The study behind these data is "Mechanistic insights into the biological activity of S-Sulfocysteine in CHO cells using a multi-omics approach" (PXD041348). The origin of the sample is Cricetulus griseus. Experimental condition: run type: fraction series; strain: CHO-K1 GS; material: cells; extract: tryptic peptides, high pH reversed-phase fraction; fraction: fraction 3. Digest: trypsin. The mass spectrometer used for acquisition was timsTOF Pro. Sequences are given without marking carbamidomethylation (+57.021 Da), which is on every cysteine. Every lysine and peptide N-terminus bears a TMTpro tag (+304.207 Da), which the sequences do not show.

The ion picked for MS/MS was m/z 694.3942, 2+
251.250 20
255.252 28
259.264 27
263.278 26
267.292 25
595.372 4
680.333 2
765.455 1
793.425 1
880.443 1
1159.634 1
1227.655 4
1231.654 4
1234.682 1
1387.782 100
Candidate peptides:
1. SCAGISGK (confidence 90%)
Modifications: only the fixed ones
Monoisotopic mass: 1386.7786 Da
Intensity explained: 44%
Cleavages seen: 3 of 7
Observed mass: 1386.774 Da
Stretches of unproven order: S1-G4, G7-K8
Peak annotations: 595.372 y(3) | 680.333 b(4) | 793.425 b(5) | 880.443 b(6) | 1387.782 precursor